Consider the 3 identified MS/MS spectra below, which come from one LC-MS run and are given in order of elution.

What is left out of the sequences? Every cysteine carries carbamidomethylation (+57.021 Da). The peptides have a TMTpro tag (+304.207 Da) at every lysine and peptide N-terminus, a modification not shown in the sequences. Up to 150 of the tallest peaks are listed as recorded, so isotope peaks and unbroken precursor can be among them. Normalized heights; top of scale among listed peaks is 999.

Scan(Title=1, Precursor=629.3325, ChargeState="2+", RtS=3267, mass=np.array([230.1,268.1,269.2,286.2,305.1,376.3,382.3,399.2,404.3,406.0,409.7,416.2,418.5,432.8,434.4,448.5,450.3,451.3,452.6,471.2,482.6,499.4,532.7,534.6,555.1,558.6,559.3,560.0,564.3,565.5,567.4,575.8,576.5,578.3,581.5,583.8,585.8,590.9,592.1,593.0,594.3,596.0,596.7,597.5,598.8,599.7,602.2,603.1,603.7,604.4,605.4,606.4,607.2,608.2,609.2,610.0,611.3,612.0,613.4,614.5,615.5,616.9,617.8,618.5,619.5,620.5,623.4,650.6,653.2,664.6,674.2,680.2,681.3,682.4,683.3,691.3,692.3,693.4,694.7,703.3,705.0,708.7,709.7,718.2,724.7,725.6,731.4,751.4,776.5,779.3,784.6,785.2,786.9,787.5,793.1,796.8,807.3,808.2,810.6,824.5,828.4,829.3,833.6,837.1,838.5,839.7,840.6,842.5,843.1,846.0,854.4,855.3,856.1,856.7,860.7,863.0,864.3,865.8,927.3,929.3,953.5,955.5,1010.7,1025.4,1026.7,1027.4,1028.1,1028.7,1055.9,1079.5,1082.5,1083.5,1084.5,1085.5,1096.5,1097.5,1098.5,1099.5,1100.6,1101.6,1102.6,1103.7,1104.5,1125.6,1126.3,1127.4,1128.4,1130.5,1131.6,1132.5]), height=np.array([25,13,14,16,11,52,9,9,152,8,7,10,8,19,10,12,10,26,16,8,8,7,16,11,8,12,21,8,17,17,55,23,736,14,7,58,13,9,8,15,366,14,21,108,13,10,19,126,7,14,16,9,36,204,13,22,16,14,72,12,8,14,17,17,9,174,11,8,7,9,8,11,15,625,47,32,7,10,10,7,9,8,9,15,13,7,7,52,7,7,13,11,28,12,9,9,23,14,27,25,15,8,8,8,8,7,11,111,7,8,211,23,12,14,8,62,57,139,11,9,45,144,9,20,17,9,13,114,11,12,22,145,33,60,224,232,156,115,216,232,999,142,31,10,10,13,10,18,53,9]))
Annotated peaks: y4 (576.5) | y5 (691.3) | y6 (854.4) | b1 (404.3) | b2 (567.4) | b3 (682.4) | b4 (842.5) | b5 (955.5) | b6 (1083.5) | y4-NH3 (559.3) | b4-H2O (824.5) | a1 (376.3) | precursor-H2O(2+) (620.5) | b3+i (683.3) | y5+i (692.3) | y6+i (855.3) | b6+i (1084.5)
Sequence: VYDCLQR (confidence 99%)
Modified residues: only the fixed ones
Chemical formula: C48[13C]7H89N13[15N]2O16S
Backbone bonds with an ion: 6 of 6
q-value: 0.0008
Taxon: Mus musculus

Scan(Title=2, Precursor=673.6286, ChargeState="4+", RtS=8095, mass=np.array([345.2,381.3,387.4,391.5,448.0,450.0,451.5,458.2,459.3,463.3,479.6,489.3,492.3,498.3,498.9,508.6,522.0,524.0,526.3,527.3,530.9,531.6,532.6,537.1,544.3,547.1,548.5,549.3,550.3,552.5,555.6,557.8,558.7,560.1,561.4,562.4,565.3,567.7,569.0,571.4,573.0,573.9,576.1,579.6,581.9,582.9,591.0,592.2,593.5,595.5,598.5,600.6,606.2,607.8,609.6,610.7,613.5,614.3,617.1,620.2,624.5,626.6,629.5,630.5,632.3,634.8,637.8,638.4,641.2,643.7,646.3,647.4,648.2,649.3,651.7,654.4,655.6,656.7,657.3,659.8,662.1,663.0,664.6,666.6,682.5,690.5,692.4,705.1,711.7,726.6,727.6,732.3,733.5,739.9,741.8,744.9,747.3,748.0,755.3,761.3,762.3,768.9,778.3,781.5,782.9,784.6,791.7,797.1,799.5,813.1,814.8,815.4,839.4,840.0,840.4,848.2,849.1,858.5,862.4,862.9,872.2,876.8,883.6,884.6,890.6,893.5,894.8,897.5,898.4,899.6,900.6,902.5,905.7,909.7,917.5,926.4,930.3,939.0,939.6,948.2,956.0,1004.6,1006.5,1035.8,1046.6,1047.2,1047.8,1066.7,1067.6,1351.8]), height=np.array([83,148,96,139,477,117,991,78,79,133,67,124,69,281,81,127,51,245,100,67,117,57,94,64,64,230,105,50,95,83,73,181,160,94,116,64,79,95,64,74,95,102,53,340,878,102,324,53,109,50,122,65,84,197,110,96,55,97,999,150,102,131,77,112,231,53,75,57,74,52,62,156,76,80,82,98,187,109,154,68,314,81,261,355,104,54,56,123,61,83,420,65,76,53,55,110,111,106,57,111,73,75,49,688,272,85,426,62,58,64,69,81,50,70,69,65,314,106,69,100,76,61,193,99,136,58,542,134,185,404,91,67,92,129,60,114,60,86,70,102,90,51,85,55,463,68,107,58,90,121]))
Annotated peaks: y1 (451.5) | y2 (579.6) | y3 (666.6) | y10(2+) (727.6) | y11(2+) (791.7) | y12(2+) (849.1) | y13(2+) (899.6) | b3 (682.5) | b4 (781.5) | b5 (894.8) | b9 (1351.8) | b14(2+) (948.2) | a3 (654.4)
Sequence: DVYVITDQIPVFVTMSQK (confidence 99%)
Modified residues: only the fixed ones
Chemical formula: C111[13C]14H201N23[15N]4O35S
Backbone bonds with an ion: 11 of 17
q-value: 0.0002
Taxon: Mus musculus

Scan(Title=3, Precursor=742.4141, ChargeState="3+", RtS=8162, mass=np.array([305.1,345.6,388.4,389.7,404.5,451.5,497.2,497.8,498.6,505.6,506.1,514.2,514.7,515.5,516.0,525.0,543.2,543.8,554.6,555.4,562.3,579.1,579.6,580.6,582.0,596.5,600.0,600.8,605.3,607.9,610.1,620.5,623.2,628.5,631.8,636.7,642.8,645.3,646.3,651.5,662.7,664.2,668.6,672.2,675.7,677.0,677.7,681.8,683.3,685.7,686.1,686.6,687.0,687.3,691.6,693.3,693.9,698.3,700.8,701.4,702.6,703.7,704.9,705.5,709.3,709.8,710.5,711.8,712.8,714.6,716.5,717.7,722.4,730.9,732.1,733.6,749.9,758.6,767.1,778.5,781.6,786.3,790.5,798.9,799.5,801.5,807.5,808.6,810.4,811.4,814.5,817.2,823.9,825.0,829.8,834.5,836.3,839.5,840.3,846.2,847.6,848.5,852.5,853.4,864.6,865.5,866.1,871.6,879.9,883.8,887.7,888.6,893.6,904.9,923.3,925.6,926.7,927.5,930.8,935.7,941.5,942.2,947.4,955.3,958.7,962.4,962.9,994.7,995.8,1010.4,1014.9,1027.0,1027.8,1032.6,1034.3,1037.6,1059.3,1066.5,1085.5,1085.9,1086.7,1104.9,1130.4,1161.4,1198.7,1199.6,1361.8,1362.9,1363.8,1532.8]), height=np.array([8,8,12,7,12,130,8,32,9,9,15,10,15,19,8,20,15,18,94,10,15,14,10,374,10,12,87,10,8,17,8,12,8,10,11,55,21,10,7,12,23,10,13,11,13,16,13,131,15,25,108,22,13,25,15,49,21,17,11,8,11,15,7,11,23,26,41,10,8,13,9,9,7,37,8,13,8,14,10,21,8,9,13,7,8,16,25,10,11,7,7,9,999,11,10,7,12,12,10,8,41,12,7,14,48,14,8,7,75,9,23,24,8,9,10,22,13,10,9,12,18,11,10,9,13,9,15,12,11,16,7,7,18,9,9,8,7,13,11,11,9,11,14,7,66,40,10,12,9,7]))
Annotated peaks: y1 (451.5) | y2 (580.6) | y4 (807.5) | y5 (864.6) | b4 (778.5) | b5 (925.6) | b7 (1198.7) | b7(2+) (600.0) | b8(2+) (681.8) | b11(2+) (823.9) | y5-NH3 (847.6) | y4+i (808.6) | y5-NH3+i (848.5) | y5+i (865.5) | b5+i (926.7) | b7+i (1199.6)
Sequence: VFNLFCLYGNIEK (confidence 99%)
Modified residues: only the fixed ones
Chemical formula: C92[13C]14H163N19[15N]4O26S
Backbone bonds with an ion: 7 of 12
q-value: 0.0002
Taxon: Mus musculus

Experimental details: In terms of species, the sample is from Mus musculus. Proteomics part of a multi-omics study of retinal aging across nine genetically diverse mouse strains (C57BL/6J, 129S1/SvImJ, NZO/HlLtJ, WSB/EiJ, CAST/EiJ, PWK/PhJ, NOD/ShiLtJ, A/J, BALB/cJ) at 4, 12 and 18+ months in both sexes. Retinal samples were randomized into TMTpro 16-plex multiplexes with a pooled carrier channel, so each run mixes strains and ages. Sample conditions: material: retina; mixed conditions: nine mouse strains at 4, 12 and 18 months, both sexes, plus pooled carrier channel. The enzyme used for digestion was trypsin. The spectra come from Orbitrap Eclipse, and fragmentation was by CID. MS2 resolution: low (0.5 m/z tolerance).